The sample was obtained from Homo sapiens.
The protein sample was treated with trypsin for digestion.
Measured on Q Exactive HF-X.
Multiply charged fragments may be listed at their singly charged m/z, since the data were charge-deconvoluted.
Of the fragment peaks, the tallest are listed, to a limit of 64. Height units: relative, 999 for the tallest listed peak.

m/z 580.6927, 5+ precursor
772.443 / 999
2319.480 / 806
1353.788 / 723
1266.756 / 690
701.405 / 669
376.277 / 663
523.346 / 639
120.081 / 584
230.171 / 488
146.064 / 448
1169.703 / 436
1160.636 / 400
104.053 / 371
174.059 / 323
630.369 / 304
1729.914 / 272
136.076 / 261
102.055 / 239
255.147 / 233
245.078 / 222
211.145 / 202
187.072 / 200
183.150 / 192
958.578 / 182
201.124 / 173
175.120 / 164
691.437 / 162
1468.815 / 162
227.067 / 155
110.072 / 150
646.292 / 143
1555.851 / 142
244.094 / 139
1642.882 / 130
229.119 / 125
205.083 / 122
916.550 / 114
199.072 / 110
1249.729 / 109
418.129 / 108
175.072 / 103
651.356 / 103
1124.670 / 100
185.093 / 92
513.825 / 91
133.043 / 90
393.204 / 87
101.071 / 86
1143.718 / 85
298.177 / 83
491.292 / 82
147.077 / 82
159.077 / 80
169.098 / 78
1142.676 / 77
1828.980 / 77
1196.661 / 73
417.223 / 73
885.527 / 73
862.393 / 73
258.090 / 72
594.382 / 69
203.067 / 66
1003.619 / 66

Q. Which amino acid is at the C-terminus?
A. Residue: lysine (K).

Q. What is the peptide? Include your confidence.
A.
- [+42.0106]-MEDLDQSPLVSSSDSPPRPQPAFK[+229.1629]: 0.99

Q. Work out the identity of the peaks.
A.
m/z 101.07: Q immonium
m/z 102.06: E immonium
m/z 104.05: M immonium
m/z 120.08: F immonium
m/z 146.06: a1
m/z 147.08: internal SS-CO
m/z 169.10: internal PA
m/z 174.06: b1
m/z 175.07: internal SS
m/z 183.15: internal PL-CO
m/z 185.09: internal SP
m/z 201.12: internal DL-CO
m/z 203.07: internal SD
m/z 211.15: internal PL
m/z 227.07: internal ED-H2O
m/z 229.12: internal DL
m/z 230.17: tag ion
m/z 244.09: internal DQ
m/z 245.08: internal ED
m/z 298.18: internal SPL
m/z 376.28: y1
m/z 418.13: b3
m/z 523.35: y2
m/z 594.38: y3
m/z 691.44: y4
m/z 916.55: y6
m/z 1169.70: y8
m/z 1249.73: y9-NH3
m/z 1266.76: y9
m/z 1353.79: y10
m/z 1468.82: y11
m/z 1555.85: y12
m/z 1642.88: y13
m/z 1729.91: y14
m/z 1828.98: y15

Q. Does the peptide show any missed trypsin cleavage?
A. Missed sites: 0.

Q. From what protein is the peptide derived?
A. Reticulon-4 (RTN4, Q9NQC3), residues 1 to 24.

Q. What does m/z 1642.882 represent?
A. The peak at m/z 1642.882 is assigned to y13, which represents the last 13 residues (SSDSPPRPQPAFK), charge 1+.

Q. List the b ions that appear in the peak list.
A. b1 and b3.